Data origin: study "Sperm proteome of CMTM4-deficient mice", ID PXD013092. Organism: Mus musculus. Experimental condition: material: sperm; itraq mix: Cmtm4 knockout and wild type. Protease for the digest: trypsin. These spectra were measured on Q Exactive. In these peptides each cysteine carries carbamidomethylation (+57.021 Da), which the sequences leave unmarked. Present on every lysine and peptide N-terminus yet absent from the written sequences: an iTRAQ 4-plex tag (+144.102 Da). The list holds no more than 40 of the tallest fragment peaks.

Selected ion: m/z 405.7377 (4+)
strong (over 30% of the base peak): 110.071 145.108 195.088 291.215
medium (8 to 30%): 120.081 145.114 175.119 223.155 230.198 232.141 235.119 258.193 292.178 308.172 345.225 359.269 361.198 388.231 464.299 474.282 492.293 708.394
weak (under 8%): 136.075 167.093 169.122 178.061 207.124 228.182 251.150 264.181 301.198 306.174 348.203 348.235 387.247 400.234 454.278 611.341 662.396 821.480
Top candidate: SLFLGHIPHIWR (confidence 0.99)
Mods: only the fixed ones; Elemental formula: C76[13C]3H118N21[15N]O15; Calculated mass: 1618.9218 Da; Error: -0.1 ppm; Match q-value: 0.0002; From protein: Dynein, axonemal, heavy chain 10 (Dnah10, D3YYQ8); Protein's organism: Mus musculus
Ion assignments: 110.071 imm(H), 120.081 imm(F), 145.108 tag ion, 175.119 y1+, 232.141 b1+, 306.174 y4++, 308.172 int(LGH), 345.225 b2+, 348.203 int(HIP), 361.198 y2+, 400.234 b6++, 464.299 a3+, 474.282 y3+, 492.293 b3+, 611.341 y4+, 662.396 b5+, 708.394 y5+, 821.480 y6+